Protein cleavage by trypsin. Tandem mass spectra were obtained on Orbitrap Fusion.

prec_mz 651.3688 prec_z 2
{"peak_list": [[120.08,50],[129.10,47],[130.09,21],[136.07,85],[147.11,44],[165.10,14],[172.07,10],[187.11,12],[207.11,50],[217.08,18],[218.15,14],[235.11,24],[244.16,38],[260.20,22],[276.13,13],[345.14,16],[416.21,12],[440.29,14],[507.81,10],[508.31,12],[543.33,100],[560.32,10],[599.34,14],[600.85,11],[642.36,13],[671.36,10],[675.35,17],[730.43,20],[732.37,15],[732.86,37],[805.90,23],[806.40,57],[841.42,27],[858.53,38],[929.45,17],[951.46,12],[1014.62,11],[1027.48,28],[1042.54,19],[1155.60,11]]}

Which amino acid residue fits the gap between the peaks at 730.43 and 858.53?
They sit 128.10 apart, and that matches lysine (K) (residue mass 128.09).

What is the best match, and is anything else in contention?
TDAGVKVEELLK
Match confidence: very strong, 99%

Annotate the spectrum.
y1-H2O = 129.10; y1-NH3 = 130.09; y1 = 147.11; b2 = 217.08; y2 = 260.20; b4 = 345.14; y9^2 = 507.81; y9^2+i = 508.31; y10^2 = 543.33; y11^2 = 600.85; precursor-H2O^2 = 642.36; y6 = 730.43; y7 = 858.53; b9 = 929.45; y9 = 1014.62; b10 = 1042.54

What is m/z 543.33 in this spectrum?
The peak at m/z 543.33 is the ion y10^2, which here means the last 10 residues (AGVKVEELLK), charge 2+.

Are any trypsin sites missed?
The missed-cleavage count is 1, with no cut after K6.

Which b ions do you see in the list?
b2, b4, b9 and b10.